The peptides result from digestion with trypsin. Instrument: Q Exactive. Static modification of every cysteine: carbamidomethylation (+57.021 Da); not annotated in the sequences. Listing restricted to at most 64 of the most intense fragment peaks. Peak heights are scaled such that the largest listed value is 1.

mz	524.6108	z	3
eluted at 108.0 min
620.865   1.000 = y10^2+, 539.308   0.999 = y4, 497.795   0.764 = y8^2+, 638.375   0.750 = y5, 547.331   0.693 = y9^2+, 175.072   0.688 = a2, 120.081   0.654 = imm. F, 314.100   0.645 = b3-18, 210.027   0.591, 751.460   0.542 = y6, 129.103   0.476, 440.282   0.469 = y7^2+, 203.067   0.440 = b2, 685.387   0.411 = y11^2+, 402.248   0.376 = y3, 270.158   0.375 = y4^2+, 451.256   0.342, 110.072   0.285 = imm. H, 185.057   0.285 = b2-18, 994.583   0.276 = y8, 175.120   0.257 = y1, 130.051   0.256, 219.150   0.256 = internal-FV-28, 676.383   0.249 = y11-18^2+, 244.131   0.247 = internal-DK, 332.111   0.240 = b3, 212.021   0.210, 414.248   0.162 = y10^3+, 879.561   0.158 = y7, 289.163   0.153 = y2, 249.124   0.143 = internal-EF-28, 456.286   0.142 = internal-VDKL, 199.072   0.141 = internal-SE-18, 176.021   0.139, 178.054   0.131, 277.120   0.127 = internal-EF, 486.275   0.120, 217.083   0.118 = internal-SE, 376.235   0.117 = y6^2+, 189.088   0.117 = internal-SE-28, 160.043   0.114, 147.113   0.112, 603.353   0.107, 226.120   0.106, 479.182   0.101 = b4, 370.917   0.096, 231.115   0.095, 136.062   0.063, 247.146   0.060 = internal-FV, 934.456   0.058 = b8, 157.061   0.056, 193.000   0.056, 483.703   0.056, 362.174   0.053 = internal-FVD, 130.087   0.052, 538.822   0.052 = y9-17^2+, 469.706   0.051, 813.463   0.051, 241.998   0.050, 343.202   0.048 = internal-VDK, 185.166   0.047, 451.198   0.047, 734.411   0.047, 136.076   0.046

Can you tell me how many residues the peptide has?
It contains 13 residues.

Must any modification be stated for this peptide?
No, there is none to report.

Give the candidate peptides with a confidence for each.
DSEFVDKLVHINR (confident)